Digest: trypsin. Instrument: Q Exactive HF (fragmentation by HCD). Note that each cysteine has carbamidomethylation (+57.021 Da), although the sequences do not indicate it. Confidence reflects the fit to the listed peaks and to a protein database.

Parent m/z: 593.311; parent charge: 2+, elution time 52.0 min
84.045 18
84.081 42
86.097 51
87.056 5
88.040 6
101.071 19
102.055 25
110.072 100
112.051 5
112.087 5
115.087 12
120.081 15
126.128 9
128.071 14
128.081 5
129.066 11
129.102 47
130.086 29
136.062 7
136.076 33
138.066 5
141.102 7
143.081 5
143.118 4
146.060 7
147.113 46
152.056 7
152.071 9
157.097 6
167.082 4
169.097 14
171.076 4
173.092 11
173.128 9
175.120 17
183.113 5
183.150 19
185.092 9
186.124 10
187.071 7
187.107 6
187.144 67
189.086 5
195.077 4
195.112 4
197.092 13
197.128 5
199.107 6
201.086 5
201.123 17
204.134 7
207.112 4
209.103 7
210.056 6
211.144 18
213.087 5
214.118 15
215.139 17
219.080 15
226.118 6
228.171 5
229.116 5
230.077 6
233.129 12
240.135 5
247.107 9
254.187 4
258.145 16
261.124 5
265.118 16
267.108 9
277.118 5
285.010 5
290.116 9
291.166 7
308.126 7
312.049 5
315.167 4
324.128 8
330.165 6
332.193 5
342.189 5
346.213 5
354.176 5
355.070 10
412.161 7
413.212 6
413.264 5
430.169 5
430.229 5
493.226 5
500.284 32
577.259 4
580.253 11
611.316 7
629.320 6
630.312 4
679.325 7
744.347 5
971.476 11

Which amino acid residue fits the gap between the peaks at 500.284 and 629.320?
The two peaks differ by 129.036; this matches glutamate (E), residue mass 129.043.

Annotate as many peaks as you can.
ion	m/z
E-H2O immonium	84.045
K-NH3 immonium	84.081
L/I immonium	86.097
N immonium	87.056
D immonium	88.040
Q immonium	101.071
E immonium	102.055
y1-H2O	129.102
y1-NH3	130.086
y1	147.113
a2	187.144
b2-H2O	197.128
b2	215.139
internal-PAG	226.118
y2-NH3	258.145
y6²⁺	315.167
b3	330.165
y3	332.193
internal-PAGQ	354.176
y5	500.284
y6-H2O	611.316
y6	629.320
y9	971.476

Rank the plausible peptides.
TLDNLEPAGQK (secure, 99%)

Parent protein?
UDP-glucuronosyltransferase (ugt-62, Q21603, Caenorhabditis elegans), residues 472 to 482.

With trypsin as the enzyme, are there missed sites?
No site was missed.